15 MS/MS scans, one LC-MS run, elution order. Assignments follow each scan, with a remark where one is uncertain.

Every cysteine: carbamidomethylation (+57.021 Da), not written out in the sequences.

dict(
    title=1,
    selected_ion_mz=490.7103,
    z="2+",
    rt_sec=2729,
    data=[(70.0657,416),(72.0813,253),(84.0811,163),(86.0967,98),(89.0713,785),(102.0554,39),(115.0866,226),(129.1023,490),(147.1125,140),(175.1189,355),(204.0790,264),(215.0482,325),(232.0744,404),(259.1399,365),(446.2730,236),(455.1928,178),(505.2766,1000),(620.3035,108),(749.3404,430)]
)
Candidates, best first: {"ACEDPNFK": "very strong"}
Annotation: 505.2766 y4+, 129.1023 y1-H2O+, 749.3404 y6+, 70.0657 imm. P, 232.0744 b2+, 204.0790 a2+, 455.1928 y7++, 84.0811 imm. K-NH3, 147.1125 y1+, 620.3035 y5+, 102.0554 imm. E

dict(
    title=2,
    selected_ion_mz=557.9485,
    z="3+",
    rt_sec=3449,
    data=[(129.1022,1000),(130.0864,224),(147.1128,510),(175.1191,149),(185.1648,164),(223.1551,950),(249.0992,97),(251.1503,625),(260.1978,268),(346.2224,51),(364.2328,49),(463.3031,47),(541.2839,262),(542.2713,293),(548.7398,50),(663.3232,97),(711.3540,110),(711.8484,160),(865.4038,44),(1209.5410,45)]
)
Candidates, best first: {"HILVSSEDKCNELK": "strong"}
Annotation: 129.1022 y1-H2O+, 223.1551 a2+, 251.1503 b2+, 147.1128 y1+, 260.1978 y2+, 130.0864 y1-NH3+, 711.3540 y12++, 346.2224 b3-H2O+, 364.2328 b3+, 463.3031 b4+, 1209.5410 y10+

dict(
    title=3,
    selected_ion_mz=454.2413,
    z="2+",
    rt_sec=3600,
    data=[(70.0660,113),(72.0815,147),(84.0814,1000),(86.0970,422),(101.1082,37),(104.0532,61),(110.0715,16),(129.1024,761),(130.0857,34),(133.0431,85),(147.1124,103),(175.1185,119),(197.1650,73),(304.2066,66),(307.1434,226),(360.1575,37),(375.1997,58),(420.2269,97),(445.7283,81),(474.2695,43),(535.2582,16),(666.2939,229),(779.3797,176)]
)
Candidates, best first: {"KLMDICK": "very strong"}
Annotation: 84.0814 imm. K-NH3, 129.1024 y1-H2O+, 86.0970 imm. L/I, 666.2939 y5+, 307.1434 y2+, 779.3797 y6+, 147.1124 y1+, 420.2269 y3+, 133.0431 imm. C(cam), 445.7283 prec-NH3++, 104.0532 imm. M, 360.1575 internal LMD, 101.1082 a1+, 130.0857 y1-NH3+, 535.2582 y4+

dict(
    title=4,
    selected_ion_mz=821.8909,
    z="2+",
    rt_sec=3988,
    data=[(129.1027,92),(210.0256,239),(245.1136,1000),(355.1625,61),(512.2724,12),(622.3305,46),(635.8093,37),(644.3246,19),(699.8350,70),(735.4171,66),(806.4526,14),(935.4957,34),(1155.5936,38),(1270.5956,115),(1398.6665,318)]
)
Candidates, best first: {"LKDQHLAEGYDQPE": "very strong"}
Annotation: 245.1136 y2+, 1398.6665 b12+, 1270.5956 b11+, 699.8350 b12++, 735.4171 b6+, 355.1625 y3-H2O+, 622.3305 b5+, 1155.5936 b10+, 635.8093 b11++, 935.4957 b8+, 806.4526 b7+

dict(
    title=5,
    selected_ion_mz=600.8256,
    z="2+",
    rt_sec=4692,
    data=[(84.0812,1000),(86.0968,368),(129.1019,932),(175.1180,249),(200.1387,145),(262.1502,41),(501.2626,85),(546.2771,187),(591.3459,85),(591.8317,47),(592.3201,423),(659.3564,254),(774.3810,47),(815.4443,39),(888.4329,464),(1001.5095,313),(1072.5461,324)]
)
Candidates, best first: {"KAINDIFHSR": "very strong"}
Annotation: 84.0812 imm. K-NH3, 888.4329 y7+, 592.3201 prec-NH3++, 86.0968 imm. L/I, 1072.5461 y9+, 1001.5095 y8+, 659.3564 y5+, 175.1180 y1+, 546.2771 y4+, 200.1387 b2+, 501.2626 y8++, 774.3810 y6+, 262.1502 y2+

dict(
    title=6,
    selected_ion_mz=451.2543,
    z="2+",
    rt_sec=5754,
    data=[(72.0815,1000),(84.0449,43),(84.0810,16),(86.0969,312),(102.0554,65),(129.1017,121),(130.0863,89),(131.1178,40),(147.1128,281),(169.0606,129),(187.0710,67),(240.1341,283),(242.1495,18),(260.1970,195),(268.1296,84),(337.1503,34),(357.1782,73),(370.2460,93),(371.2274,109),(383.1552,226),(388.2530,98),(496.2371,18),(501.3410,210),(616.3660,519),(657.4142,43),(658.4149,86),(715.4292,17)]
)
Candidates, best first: {"EGVDLQIK": "very strong"}
Annotation: 72.0815 imm. V, 616.3660 y5+, 86.0969 imm. L/I, 147.1128 y1+, 383.1552 b4-H2O+, 501.3410 y4+, 260.1970 y2+, 169.0606 b2-H2O+, 129.1017 y1-H2O+, 371.2274 y3-NH3+, 388.2530 y3+, 370.2460 y3-H2O+, 130.0863 y1-NH3+, 268.1296 b3-H2O+, 357.1782 internal DLQ, 187.0710 b2+, 102.0554 a1+, 84.0449 imm. E-H2O, 242.1495 internal LQ, 496.2371 b5-H2O+, 715.4292 y6+, 84.0810 imm. K-NH3

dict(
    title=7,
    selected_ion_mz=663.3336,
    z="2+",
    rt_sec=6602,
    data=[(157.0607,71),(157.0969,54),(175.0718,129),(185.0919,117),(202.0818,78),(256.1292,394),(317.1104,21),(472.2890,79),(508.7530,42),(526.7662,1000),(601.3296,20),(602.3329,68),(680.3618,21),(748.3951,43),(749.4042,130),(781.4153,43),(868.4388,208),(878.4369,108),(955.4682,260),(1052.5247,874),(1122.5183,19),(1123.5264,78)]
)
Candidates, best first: {"SSVPSSTSFEGLK": "very strong"}
Annotation: 526.7662 y10++, 1052.5247 y10+, 256.1292 b3-H2O+, 955.4682 y9+, 868.4388 y8+, 175.0718 b2+, 185.0919 internal PS, 157.0607 b2-H2O+, 157.0969 internal PS-CO, 781.4153 y7+, 680.3618 y6+
Probable second peptide in the scan: SNDEEFESPLR (2+, m/z 661.80): 202.0818 b2+, 317.1104 b3+, 472.2890 y4+, 601.3296 y5+, 748.3951 y6+

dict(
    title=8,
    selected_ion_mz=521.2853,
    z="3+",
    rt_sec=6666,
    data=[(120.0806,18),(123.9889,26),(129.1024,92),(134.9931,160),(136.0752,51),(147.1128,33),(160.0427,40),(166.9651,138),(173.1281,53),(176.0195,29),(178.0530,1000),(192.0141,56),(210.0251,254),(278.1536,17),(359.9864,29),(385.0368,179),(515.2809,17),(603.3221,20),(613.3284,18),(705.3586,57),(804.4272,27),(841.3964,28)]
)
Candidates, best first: {"QLKPYQVNAELMK": "strong"}
Annotation: 129.1024 y1-H2O+, 705.3586 y6+, 136.0752 imm. Y, 147.1128 y1+, 804.4272 y7+, 613.3284 b5-NH3+, 278.1536 y2+, 515.2809 prec-H2O+++

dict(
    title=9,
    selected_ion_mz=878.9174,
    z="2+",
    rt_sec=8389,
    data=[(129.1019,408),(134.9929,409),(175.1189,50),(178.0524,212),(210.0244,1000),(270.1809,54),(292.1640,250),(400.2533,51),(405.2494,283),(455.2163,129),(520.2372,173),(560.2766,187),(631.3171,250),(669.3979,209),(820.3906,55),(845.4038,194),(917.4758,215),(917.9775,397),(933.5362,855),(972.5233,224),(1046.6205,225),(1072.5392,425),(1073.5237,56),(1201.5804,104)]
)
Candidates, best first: {"(pyro)-QELTTEGGLDVAGQEAR": "strong"}
Annotation: 1072.5392 y11+, 631.3171 y6+, 845.4038 y8+, 560.2766 y5+, 455.2163 b4+, 1201.5804 y12+, 175.1189 y1+

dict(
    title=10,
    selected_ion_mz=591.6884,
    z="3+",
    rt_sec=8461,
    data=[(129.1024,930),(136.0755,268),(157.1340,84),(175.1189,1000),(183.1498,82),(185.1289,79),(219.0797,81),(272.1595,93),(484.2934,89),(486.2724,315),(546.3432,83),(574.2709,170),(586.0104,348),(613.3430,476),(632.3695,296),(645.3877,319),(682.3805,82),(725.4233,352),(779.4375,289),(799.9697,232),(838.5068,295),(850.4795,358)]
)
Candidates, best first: {"RLVDALGLPRPAPLER": "moderate", "RLVDAIGLPRPAPLER": "very weak"}
These differ only by I and L, which have the same mass.
Annotation for the first candidate: 175.1189 y1+, 725.4233 b7+, 586.0104 prec-NH3+++, 645.3877 y12++, 838.5068 b8+, 799.9697 b15++, 484.2934 b4+, 157.1340 internal AL-CO, 546.3432 b10++, 682.3805 y6+, 185.1289 internal AL

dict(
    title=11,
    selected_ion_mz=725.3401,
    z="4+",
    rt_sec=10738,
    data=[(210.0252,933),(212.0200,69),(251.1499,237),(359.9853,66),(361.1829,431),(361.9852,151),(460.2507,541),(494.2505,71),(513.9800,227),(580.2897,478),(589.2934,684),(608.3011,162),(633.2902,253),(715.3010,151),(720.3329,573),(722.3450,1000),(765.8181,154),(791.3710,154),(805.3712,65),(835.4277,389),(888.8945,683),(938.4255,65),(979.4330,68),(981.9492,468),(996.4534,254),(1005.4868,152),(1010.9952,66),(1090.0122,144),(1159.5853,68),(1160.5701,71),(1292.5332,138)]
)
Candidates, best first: {"LHEDINLTSVFVTHDQEEAMEVADR": "strong"}
Annotation: 722.3450 b6+, 589.2934 y5+, 888.8945 y15++, 720.3329 y6+, 460.2507 y4+, 981.9492 y17++, 361.1829 y3+, 835.4277 b7+, 251.1499 b2+, 608.3011 b5+, 765.8181 y13++, 791.3710 y7+, 1005.4868 b9-H2O+, 715.3010 y12++, 1090.0122 b19++, 1292.5332 y11+, 938.4255 y16++

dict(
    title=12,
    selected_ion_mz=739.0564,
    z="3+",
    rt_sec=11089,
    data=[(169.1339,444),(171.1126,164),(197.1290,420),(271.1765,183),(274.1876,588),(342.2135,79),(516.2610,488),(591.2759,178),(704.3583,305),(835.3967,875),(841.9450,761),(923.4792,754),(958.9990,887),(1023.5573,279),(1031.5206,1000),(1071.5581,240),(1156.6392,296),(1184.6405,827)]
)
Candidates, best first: {"GAGLAYPIRDGIPVMLESEAR": "strong"}
Annotation: 1031.5206 y9+, 958.9990 y17++, 835.3967 y7+, 1184.6405 b12+, 841.9450 y15++, 923.4792 y16++, 516.2610 y9++, 169.1339 internal PV-CO, 197.1290 internal PV, 704.3583 y6+, 1156.6392 a12+, 1071.5581 b11+, 591.2759 y5+, 171.1126 internal GL

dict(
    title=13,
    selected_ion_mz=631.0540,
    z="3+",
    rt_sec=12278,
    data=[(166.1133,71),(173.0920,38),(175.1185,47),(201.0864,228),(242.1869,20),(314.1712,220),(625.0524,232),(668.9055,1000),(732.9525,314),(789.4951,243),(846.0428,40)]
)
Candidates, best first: {"EALLKPLQLVAGVVERR": "strong"}
Annotation: 668.9055 y12++, 732.9525 y13++, 789.4951 y14++, 625.0524 prec-H2O+++, 201.0864 b2+, 314.1712 b3+, 166.1133 y2++, 175.1185 y1+, 846.0428 y15++, 173.0920 a2+, 242.1869 internal LK

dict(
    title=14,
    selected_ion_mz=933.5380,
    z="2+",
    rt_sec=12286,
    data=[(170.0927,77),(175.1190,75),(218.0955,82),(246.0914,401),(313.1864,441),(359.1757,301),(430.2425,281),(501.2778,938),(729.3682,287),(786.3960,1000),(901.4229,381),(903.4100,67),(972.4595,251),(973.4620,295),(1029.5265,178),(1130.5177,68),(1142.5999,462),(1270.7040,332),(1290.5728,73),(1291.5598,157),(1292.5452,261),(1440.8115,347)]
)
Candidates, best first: {"IAQLGLKLDELLEGPTR": "strong"}
Annotation: 1142.5999 y10+, 313.1864 b3+, 1440.8115 y13+, 1270.7040 y11+, 430.2425 y4+, 1029.5265 y9+, 175.1190 y1+

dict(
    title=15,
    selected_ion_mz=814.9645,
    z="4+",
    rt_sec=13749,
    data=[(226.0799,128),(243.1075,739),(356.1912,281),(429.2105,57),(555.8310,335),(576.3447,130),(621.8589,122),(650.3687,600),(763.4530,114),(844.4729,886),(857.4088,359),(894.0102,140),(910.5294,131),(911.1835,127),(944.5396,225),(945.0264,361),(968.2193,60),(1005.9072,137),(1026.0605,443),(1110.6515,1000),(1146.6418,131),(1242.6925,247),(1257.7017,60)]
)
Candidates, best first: {"NQLTAPLKVGAIYTVGPYLFPHLIPQLHR": "strong"}
Annotation: 1110.6515 y9+, 844.4729 y14++, 243.1075 b2+, 650.3687 y5+, 1026.0605 y17++, 555.8310 y9++, 356.1912 b3+, 944.5396 y16++, 894.0102 y15++, 910.5294 y24+++, 1146.6418 y20++, 226.0799 b2-NH3+, 763.4530 y6+, 1257.7017 y10+

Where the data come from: Sample species: Pseudomonas putida KT2440. The sample: strain: PaW85 (KT2440 isogenic); material: whole cells; genotype: truA deletion; medium: M9 glucose + casamino acids; time: mid-log phase. Enzyme used for proteolysis: trypsin. The measurements were made on LTQ Orbitrap XL.